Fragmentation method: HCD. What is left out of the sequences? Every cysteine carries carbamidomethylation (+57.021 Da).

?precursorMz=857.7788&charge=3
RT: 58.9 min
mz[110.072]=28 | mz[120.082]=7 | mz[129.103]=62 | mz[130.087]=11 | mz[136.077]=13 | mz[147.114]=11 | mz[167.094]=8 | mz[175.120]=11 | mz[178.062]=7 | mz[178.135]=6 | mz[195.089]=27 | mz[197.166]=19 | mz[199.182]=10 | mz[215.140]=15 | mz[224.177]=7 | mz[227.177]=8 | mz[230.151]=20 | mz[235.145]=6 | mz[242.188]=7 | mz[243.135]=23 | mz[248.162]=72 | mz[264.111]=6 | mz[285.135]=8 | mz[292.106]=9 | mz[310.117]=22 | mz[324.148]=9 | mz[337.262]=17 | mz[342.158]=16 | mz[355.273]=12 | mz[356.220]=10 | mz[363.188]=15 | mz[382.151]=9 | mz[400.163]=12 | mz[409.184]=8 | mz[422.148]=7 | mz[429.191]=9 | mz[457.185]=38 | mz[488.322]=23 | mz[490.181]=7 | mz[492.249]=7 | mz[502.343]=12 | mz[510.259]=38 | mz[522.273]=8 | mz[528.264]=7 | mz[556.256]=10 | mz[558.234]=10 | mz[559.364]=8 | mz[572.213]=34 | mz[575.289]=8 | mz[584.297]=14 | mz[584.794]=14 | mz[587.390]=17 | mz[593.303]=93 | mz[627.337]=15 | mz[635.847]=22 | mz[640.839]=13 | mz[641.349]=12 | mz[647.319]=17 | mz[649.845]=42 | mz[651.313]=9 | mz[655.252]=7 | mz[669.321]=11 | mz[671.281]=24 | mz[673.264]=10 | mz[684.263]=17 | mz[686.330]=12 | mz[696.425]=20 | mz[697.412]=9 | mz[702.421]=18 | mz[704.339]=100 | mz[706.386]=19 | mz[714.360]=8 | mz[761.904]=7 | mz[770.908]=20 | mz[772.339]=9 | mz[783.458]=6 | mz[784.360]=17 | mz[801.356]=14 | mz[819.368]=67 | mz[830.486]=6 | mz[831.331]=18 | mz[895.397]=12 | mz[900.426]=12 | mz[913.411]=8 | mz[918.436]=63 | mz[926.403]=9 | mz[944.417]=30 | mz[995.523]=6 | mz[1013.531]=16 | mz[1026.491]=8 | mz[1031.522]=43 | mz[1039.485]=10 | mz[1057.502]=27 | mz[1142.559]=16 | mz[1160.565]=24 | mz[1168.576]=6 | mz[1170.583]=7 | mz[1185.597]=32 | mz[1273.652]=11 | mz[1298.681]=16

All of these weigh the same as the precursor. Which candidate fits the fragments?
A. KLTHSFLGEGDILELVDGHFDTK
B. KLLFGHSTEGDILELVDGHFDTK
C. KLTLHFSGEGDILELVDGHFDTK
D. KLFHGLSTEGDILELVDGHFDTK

Choice B, KLLFGHSTEGDILELVDGHFDTK.

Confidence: 99%
Annotation: {"y(6)": 704.339, "b(11)²⁺": 593.303, "y(2)": 248.162, "y(7)": 819.368, "y(8)": 918.436, "y(1)-H2O": 129.103, "y(9)": 1031.522, "b(12)²⁺": 649.845, "DGHF internal": 457.185, "y(4)": 510.259, "b(11)": 1185.597, "immonium H": 110.072, "GH internal": 195.089, "y(10)": 1160.565, "LE internal": 243.135, "DGH internal": 310.117, "b(6)": 696.425, "b(14)²⁺": 770.908, "y(2)-H2O": 230.151, "b(13)²⁺": 706.386, "b(3)-H2O": 337.262, "y(5)": 647.319, "b(12)": 1298.681, "y(10)-H2O": 1142.559, "FGH internal": 342.158, "y(3)": 363.188, "LE-CO internal": 215.140, "y(7)-H2O": 801.356, "b(11)-NH3²⁺": 584.794, "b(11)-H2O²⁺": 584.297, "b(12)-H2O²⁺": 640.839, "b(4)": 502.343, "b(3)": 355.273, "y(8)-H2O": 900.426, "HFD internal": 400.163, "y(6)-H2O": 686.330, "y(1)-NH3": 130.087, "y(11)": 1273.652, "y(1)": 147.114, "ILE internal": 356.220, "LL-CO internal": 199.182, "FGHS internal": 429.191, "y(19)-H2O²⁺": 1026.491, "HF internal": 285.135, "LL internal": 227.177, "VDGH internal": 409.184, "GH-CO internal": 167.094, "b(5)": 559.364, "y(4)-H2O": 492.249, "immonium F": 120.082, "b(2)": 242.188, "b(2)-H2O": 224.177, "b(14)-H2O²⁺": 761.904, "b(11)-NH3": 1168.576, "b(7)": 783.458}